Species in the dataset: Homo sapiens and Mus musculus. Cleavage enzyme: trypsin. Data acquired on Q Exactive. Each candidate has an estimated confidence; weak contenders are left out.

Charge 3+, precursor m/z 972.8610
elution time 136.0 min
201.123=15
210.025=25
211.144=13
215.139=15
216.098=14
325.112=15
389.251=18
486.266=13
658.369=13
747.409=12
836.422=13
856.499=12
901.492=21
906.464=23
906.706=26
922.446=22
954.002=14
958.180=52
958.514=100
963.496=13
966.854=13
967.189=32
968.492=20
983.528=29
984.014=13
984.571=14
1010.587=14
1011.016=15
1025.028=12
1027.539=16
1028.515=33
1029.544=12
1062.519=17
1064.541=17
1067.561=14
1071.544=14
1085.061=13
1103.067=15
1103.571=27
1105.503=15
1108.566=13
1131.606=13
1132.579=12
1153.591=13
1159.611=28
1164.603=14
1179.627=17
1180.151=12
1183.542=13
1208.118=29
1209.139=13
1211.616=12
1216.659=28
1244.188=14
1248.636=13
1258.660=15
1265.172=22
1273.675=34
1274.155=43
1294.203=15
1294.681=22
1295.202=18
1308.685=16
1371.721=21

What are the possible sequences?
TIRDIIALNPLYRESVLQMMQAGQR
Confidence: secure, 99%

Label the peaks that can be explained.
1273.675: y22(2+)
967.189: parent-17(3+)
1159.611: y20(2+)
1103.571: y19(2+) isotope
1265.172: y22-17(2+)
1371.721: b24(2+)
1179.627: b20(2+)
1062.519: y9
1103.067: y19(2+)
215.139: b2
1011.016: y17(2+)
1067.561: y18(2+)
984.571: b17(2+)
1010.587: b9
954.002: y16(2+)
966.854: parent-18(3+)
1248.636: y11
486.266: b4

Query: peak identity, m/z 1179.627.
The ion b20(2+) gives the peak at m/z 1179.627; it corresponds to the first 20 residues (TIRDIIALNPLYRESVLQMM), charge 2+.

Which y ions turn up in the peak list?
y9, y11, y16, y17, y18, y19, y20 and y22.